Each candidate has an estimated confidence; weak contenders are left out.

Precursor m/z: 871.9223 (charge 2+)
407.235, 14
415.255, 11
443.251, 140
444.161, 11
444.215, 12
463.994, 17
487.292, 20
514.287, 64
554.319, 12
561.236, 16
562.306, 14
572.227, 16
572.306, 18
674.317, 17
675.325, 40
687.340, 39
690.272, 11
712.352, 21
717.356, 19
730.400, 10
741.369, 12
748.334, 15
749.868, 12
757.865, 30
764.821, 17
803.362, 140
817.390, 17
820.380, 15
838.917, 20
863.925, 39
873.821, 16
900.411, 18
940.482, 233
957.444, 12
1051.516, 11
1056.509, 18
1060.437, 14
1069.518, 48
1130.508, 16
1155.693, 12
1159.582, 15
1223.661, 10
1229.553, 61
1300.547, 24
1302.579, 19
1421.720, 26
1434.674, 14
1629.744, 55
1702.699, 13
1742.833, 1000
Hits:
  LDK[hydroxyisobutyryl]AC[Carbamidomethyl]EPGVDYVYK (0.90)
Modified residues: hydroxyisobutyrylation on K3 and carbamidomethylation on C5
Molecular formula: C78H119N17O26S
Error: +3.9 ppm
Precursor neutral mass: 1741.830 Da
Order not shown by the fragments: Y11-K14
Annotation:
572.306 y4
687.340 y5
940.482 y8
1069.518 y9
1229.553 y10
757.865 y12++
1629.744 y13
443.251 b3
514.287 b4
674.317 b5
803.362 b6
900.411 b7
957.444 b8
1056.509 b9
1051.516 y9-H2O
415.255 a3
1742.833 parent
561.236 DK[hydroxyisobutyryl]AC[Carbamidomethyl] internal

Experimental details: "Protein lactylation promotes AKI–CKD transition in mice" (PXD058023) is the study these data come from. The analysed material came from Mus musculus. The sample: material: kidney. Digestion was done with trypsin. Which instrument? timsTOF Pro. Fragment peaks have been charge-reduced to 1+ wherever their charge could be determined.